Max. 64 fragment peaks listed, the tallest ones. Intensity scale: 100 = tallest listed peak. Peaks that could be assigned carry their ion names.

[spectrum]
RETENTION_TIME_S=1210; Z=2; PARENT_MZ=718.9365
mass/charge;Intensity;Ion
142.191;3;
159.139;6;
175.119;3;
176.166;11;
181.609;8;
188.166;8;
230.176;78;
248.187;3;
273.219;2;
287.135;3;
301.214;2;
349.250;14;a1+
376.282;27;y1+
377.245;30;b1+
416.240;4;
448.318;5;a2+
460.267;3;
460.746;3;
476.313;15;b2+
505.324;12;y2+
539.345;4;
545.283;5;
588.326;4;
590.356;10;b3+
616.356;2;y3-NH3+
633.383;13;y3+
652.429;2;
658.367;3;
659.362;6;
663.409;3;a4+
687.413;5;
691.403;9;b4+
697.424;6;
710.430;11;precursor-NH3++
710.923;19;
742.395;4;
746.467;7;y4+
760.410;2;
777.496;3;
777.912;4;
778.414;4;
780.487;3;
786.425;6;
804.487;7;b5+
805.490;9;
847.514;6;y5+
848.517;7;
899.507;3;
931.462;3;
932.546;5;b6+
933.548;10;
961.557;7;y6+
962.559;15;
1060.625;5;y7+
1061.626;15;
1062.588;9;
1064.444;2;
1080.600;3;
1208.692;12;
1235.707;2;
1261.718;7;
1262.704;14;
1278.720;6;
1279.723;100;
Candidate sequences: {"(tmt)-FVNTLQEK(tmt)": "99%"}
Chemical formula: C60[13C]8H111N13[15N]2O18
Monoisotopic mass: 1435.8441 Da
Precursor error: +10.0 ppm
Explained intensity: 30%
Bonds covered: 7 of 7
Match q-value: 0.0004
Protein's organism: Escherichia coli
Order not fixed by the main ion series: none

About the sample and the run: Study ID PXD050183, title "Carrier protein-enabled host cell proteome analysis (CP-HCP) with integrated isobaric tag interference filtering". Sample organism: Escherichia coli. Conditions of this sample: strain: DH5-alpha; material: cell lysate digest; medium: LB broth. Peptides were generated by digestion with trypsin. Run on Orbitrap Fusion, fragmented with HCD.